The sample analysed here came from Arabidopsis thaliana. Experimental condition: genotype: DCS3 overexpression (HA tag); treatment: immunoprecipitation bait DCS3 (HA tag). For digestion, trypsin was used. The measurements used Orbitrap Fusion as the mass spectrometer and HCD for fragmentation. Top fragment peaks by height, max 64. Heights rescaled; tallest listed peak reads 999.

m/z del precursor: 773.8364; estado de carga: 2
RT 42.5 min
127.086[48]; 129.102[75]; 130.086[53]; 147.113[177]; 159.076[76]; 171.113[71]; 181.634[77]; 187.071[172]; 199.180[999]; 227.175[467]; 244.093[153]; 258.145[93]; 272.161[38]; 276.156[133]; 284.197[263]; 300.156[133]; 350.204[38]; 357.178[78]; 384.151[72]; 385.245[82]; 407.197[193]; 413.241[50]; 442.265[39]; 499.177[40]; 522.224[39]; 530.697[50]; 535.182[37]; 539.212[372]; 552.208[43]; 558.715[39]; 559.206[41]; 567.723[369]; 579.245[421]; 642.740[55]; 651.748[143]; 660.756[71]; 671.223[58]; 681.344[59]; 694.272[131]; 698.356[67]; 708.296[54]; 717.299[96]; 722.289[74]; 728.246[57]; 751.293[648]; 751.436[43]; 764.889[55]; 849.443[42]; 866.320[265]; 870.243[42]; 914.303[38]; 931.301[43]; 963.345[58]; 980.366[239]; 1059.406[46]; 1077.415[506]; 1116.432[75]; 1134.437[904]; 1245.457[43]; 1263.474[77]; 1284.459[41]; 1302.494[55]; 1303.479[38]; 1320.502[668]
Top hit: LLGEGPNDGDGDMEK - 99%
PTMs: none
Molecular formula: C62H99N17O27S
Monoisotopic mass: 1545.6617 Da
Precursor mass error: -2.2 ppm
Neutral mass: 1545.658 Da
Order taken from the database: none
Annotated peaks:
ion	m/z
a2	199.180
y11	1134.437
y13	1320.502
y7	751.293
y10	1077.415
b2	227.175
y5	579.245
y10^2+	539.212
y11^2+	567.723
y8	866.320
b3	284.197
y9	980.366
y3	407.197
y1	147.113
int GE	187.071
int GEG	244.093
y13-18^2+	651.748
int LGE	300.156
y2	276.156
y6	694.272
y14^2+	717.299
y2-18	258.145
a4	385.245
int LGEG	357.178
y12	1263.474
int GE-28	159.076
y1-18	129.102
y11-18	1116.432
int GPND	384.151
y13^2+	660.756
int LG	171.113
y9-17	963.345
y13-18	1302.494
y14-18^2+	708.296
y1-17	130.086
y10-17^2+	530.697
b4	413.241
y10-18	1059.406
y11-17^2+	559.206
int PNDGD	499.177
y11-18^2+	558.715
y4	522.224
y13-17	1303.479